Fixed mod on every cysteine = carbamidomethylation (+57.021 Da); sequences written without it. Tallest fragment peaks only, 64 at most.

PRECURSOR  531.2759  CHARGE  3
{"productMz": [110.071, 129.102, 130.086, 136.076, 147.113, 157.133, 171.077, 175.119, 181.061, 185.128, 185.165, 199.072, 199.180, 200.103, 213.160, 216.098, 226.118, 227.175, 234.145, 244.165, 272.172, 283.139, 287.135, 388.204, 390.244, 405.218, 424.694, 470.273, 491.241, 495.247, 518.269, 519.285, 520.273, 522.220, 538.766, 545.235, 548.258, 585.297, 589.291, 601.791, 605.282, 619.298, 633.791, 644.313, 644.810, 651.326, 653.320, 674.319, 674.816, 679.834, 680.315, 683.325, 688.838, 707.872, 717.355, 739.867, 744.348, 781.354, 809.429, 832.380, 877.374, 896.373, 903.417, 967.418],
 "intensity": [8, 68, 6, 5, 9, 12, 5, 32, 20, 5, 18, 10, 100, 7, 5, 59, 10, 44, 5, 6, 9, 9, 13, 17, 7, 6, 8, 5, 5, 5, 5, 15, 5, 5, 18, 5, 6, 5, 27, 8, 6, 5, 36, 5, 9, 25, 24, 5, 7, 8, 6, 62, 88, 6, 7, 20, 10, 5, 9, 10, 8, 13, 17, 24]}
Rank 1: ILVGNKADM[Oxidation]DESKR (0.99)
Modifications: oxidation on M9
Monoisotopic mass: 1590.8036 Da
Explained intensity: 44%
Backbone bonds with an ion: 11 of 13
Fragment matches:
| m/z | ion |
|---|---|
| 175.119 | y1 |
| 199.180 | a2 |
| 227.175 | b2 |
| 390.244 | y3 |
| 519.285 | y4 |
| 548.258 | y9^2 |
| 601.791 | b11^2 |
| 605.282 | y10^2 |
| 633.791 | y11^2 |
| 651.326 | y12-CH4SO^2 |
| 674.319 | y12-H2O^2 |
| 674.816 | y12-NH3^2 |
| 683.325 | y12^2 |
| 707.872 | y13-CH4SO^2 |
| 717.355 | y6-CH4SO |
| 739.867 | y13^2 |
| 781.354 | y6 |
| 832.380 | y7-CH4SO |
| 896.373 | y7 |
| 903.417 | y8-CH4SO |
| 967.418 | y8 |

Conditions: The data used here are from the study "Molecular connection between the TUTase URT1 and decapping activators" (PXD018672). Organism of origin: Arabidopsis thaliana.